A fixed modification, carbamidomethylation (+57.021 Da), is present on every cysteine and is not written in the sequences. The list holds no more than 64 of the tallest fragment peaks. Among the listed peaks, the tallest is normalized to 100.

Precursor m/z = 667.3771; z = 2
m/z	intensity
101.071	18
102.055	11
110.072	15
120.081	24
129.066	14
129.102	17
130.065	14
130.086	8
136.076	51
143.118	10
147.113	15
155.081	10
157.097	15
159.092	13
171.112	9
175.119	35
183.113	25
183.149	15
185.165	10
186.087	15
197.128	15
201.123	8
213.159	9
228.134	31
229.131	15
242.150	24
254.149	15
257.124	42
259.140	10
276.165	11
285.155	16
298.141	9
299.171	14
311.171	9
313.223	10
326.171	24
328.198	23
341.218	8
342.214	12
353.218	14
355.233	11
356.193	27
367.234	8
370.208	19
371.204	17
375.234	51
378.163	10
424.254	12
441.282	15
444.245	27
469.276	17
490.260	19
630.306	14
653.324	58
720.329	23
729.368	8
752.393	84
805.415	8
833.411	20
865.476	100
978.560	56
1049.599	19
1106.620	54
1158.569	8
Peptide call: GAVGALLVYDVTR (probable, 95%)
Modified residues: none | Formula: C60H100N16O18 | Monoisotopic mass: 1332.7402 Da | Precursor error: -0.4 ppm | Bonds covered: 11 of 12 | Measured neutral mass: 1332.740 Da
Fragment assignments: y1 175.12 | y2 276.17 | y3 375.23 | y4 490.26 | y5 653.32 | y6 752.39 | y7 865.48 | y8 978.56 | y9 1049.60 | y10 1106.62 | b2 129.07 | b3 228.13 | b4 285.16 | b5 356.19 | b6 469.28 | y2-NH3 259.14 | a2 101.07 | a5 328.20 | a6 441.28 | internal VG-CO 129.10 | internal AV-CO 143.12 | internal VG 157.10 | internal AV 171.11 | internal VT-H2O 183.11 | internal LV-CO 185.17 | internal VT 201.12 | internal LV 213.16 | internal GAL 242.15 | internal AVGA 299.17 | internal VGAL 341.22 | internal GALL 355.23 | internal VYD 378.16 | Imm-Y 136.08

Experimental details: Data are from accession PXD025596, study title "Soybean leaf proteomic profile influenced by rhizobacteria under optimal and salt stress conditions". Species sampled: Glycine max. Conditions of this sample: material: leaf; setting: growth chamber, vermiculite; time: 28 days after planting. Enzymatic digestion was performed using trypsin. Acquisition instrument: Q Exactive HF.